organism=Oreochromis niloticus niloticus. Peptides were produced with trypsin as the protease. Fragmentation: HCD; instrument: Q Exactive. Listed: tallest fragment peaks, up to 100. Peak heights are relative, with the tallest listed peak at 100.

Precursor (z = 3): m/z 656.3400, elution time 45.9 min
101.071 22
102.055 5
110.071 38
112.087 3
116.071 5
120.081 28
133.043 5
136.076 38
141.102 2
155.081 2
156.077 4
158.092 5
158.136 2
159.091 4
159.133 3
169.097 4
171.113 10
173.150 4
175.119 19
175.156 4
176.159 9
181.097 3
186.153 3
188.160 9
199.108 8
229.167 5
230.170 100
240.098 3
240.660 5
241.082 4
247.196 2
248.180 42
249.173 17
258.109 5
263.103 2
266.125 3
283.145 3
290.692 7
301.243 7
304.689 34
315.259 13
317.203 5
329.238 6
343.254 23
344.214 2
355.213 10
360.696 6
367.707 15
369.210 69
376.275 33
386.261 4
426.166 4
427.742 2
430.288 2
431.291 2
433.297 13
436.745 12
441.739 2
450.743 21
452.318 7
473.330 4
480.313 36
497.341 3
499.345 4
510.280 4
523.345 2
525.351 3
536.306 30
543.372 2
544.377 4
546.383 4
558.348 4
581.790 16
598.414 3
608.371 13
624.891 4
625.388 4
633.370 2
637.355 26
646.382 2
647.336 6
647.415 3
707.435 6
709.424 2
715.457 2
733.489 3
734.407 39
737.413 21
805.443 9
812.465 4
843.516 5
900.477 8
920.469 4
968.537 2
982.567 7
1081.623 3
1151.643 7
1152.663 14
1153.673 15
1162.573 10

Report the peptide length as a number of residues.
The peptide is 12 residues long.

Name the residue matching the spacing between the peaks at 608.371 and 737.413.
The distance between the peaks is 129.042, which fits the residue mass of glutamate (E), 129.043.

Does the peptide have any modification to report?
Yes, the peptide carries a TMT 6/10/11-plex tag on the N-terminus, carbamidomethylation on C11 and a TMT 6/10/11-plex tag on K12.

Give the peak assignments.
376.28  y1
536.31  y2
637.36  y3
734.41  y4
367.71  y4²⁺
805.44  y5
920.47  y6
343.25  b1
480.31  b2
240.66  b2²⁺
608.37  b3
304.69  b3²⁺
737.41  b4
369.21  b4²⁺
900.48  b5
450.74  b5²⁺
1162.57  b7
581.79  b7²⁺
360.70  b4-NH3²⁺
441.74  b5-H2O²⁺
315.26  a1
452.32  a2
709.42  a4
141.10  int AP-CO
169.10  int AP
171.11  int PT-CO
181.10  int PT-H2O
199.11  int PT
240.10  int QE-H2O
258.11  int QE
263.10  int FD
266.13  int HQ
426.17  int YFD
101.07  imm. Q
102.06  imm. E
110.07  imm. H
120.08  imm. F
133.04  imm. C(cam)
136.08  imm. Y
230.17  intact tag

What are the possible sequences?
(tmt)-LHQEYFDAPTC(cam)K(tmt)
Probability: 99%

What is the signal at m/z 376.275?
Peak at m/z 376.275, assigned y1: the last residue (K), charge 1+.

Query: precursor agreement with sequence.
The calculated value is m/z 656.3414, and the resulting error is -2.2 ppm.

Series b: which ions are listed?
b1, b2, b3, b4, b5 and b7.